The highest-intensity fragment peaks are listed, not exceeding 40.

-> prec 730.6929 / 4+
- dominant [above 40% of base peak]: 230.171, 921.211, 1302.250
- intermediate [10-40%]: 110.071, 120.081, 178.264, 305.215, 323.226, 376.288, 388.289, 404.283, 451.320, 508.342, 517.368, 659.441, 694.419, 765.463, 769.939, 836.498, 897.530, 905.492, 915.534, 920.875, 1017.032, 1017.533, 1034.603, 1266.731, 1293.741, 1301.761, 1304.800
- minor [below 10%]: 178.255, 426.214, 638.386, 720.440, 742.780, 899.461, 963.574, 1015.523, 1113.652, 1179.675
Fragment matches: 451.32 (y1) | 305.22 (intact tag) | 508.34 (y2) | 404.28 (b1) | 694.42 (y3) | 765.46 (y4) | 836.50 (y5) | 905.49 (b6) | 769.94 (b9(2+)) | 376.29 (a1) | 517.37 (b2) | 742.78 (b13(3+))
Best candidate: [TMTpro]-VLSGEDK[TMTpro]SNIK[TMTpro]AAWGK[TMTpro] (high)
Chemical formula: C107[13C]28H223N25[15N]8O36 | Mass error: +3.1 ppm | Matched intensity: 28% | Cleavages seen: 9 of 15 | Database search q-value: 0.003 | Neutral mass: 2918.742 Da

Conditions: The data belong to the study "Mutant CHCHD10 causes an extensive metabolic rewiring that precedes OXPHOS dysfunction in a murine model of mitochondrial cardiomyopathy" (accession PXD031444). The sample was sourced from Mus musculus. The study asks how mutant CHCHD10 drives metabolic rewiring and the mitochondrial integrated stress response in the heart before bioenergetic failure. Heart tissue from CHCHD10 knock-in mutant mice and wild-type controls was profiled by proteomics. Protein digestion was performed with trypsin. The instrument in this experiment was Orbitrap Fusion Lumos; ions were fragmented by HCD.